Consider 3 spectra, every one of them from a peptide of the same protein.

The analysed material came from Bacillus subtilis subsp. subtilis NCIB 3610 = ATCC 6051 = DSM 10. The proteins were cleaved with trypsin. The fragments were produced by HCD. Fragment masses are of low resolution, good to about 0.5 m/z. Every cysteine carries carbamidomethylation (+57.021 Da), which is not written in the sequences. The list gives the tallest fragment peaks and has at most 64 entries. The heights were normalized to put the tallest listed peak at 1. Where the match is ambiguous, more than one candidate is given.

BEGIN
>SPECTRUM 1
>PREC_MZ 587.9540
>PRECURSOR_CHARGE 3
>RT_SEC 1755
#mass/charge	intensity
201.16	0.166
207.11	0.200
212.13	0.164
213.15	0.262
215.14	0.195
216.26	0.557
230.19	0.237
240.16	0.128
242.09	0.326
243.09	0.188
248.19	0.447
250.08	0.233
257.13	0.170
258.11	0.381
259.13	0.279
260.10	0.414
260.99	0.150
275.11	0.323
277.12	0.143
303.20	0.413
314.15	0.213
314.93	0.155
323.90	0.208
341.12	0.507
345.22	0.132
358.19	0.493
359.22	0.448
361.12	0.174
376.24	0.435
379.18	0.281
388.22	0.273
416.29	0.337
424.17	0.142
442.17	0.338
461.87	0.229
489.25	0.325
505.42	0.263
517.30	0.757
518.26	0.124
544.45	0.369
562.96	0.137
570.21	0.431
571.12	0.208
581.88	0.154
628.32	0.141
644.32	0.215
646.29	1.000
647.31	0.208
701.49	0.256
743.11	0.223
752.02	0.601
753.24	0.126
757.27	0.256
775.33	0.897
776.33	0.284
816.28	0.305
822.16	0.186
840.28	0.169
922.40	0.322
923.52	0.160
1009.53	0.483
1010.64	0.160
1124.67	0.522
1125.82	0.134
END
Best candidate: MKTNYDSFEETIKR
Chance of being right: 0.99
Fragment ions: 242.09 (b2-H2O+); 260.10 (b2+); 303.20 (y2+); 323.90 (y5++); 361.12 (b3+); 388.22 (y6++); 416.29 (y3+); 461.87 (y7++); 505.42 (y8++); 517.30 (y4+); 518.26 (y4+ 13C); 544.45 (y13+++); 562.96 (y9++); 581.88 (precursor-H2O+++); 628.32 (y5-H2O+); 644.32 (y10++); 646.29 (y5+); 647.31 (y5+ 13C); 701.49 (y11++); 752.02 (y12++); 775.33 (y6+); 776.33 (y6+ 13C); 816.28 (y13++); 840.28 (b7+); 922.40 (y7+); 923.52 (y7+ 13C); 1009.53 (y8+); 1010.64 (y8+ 13C)

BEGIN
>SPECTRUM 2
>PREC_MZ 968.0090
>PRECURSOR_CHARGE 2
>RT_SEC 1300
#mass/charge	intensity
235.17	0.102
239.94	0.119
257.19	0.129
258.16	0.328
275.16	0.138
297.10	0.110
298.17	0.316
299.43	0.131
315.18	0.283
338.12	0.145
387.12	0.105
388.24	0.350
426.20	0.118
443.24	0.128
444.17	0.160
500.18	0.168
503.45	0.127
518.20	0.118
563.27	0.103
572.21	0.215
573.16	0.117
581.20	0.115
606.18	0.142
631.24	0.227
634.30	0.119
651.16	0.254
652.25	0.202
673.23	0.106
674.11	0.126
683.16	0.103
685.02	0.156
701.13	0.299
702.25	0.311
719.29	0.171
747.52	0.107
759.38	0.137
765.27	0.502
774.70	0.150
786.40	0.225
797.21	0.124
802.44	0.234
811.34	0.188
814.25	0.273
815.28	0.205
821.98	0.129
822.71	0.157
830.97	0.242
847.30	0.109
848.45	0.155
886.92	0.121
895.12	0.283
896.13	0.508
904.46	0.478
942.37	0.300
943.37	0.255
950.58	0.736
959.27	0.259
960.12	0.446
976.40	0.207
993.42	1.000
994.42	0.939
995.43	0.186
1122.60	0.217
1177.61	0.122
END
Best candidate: KWQEEIKPHQQDLQK
Chance of being right: 0.99
Fragment ions: 275.16 (y2+); 297.10 (b2-H2O+); 298.17 (b2-NH3+); 315.18 (b2+); 388.24 (y3+); 426.20 (b3-NH3+); 443.24 (b3+); 572.21 (b4+); 631.24 (y5+); 683.16 (b5-H2O+); 701.13 (b5+); 759.38 (y6+); 786.40 (a6+); 797.21 (b6-NH3+); 814.25 (b6+); 896.13 (y7+); 942.37 (b7+); 976.40 (y8-NH3+); 993.42 (y8+)

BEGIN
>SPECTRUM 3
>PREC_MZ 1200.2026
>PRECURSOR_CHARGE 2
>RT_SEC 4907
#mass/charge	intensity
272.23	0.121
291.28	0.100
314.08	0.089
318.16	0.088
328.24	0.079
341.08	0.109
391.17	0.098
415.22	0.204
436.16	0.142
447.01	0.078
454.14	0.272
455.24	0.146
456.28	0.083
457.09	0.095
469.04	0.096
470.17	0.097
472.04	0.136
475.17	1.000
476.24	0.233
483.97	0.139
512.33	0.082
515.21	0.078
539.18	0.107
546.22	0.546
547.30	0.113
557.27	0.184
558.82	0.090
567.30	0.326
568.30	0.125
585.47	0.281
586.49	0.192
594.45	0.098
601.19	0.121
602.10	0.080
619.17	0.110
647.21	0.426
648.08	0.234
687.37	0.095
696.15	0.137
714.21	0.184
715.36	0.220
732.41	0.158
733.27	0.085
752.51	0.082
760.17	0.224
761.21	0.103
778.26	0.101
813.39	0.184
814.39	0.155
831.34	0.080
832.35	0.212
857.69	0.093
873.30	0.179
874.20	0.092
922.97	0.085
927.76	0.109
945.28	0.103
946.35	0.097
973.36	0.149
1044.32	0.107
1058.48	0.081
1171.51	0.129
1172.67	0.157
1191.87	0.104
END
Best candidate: SLLTGLFVGGIIGGAAVLLTAPSSGK
Chance of being right: 0.99
Fragment ions: 291.28 (y3+); 314.08 (b3+); 415.22 (b4+); 454.14 (b5-H2O+); 472.04 (b5+); 475.17 (y5+); 476.24 (y5+ 13C); 546.22 (y6+); 547.30 (y6+ 13C); 557.27 (a6+); 567.30 (b6-H2O+); 568.30 (b6-H2O+ 13C); 585.47 (b6+); 647.21 (y7+); 648.08 (y7+ 13C); 714.21 (b7-H2O+); 732.41 (b7+); 733.27 (b7+ 13C); 760.17 (y8+); 761.21 (y8+ 13C); 813.39 (b8-H2O+); 831.34 (b8+); 873.30 (y9+); 874.20 (y9+ 13C); 945.28 (b10+); 1058.48 (b11+); 1171.51 (y13+ or b12+)

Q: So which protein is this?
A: Uncharacterized membrane protein YhaH (yhaH, O07516).

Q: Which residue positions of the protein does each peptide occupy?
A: SLLTGLFVGGIIGGAAVLLTAPSSGK (6-31), MKTNYDSFEETIKR (37-50), KWQEEIKPHQQDLQK (86-100).

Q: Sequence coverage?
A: That is 55 of 118 residues, so 47%.